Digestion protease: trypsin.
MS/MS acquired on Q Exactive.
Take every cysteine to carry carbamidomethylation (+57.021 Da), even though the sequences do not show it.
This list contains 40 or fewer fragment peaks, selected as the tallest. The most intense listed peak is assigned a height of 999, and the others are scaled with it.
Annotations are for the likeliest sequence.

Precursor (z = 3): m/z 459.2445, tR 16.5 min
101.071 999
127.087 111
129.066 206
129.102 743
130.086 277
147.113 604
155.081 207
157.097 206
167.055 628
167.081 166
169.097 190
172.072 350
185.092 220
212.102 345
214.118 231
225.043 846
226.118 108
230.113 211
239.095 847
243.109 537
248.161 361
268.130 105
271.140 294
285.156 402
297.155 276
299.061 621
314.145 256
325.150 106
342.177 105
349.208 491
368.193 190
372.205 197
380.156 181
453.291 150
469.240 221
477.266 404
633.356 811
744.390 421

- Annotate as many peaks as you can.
  147.113 is y1, 248.161 is y2, 349.208 is y3, 477.266 is y4, 633.356 is y6, 214.118 is b2, 271.140 is b3, 342.177 is b4, 129.102 is y1-H2O, 130.086 is y1-NH3, 744.390 is y7-NH3, 372.205 is y7-H2O^2, 325.150 is b4-NH3, 243.109 is int NGA, 285.156 is int QGV, 314.145 is int NGAA, 101.071 is immonium Q

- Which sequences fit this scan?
  VNGAATTQGVQTTK - 99%

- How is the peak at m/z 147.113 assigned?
  You are looking at y1 at m/z 147.113, which corresponds to the last residue (K), charge 1+.

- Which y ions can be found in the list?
  y1, y2, y3, y4 and y6.

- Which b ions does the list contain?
  b2, b3 and b4.

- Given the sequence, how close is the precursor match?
  theoretical_mz=459.2440; error=+1.0 ppm.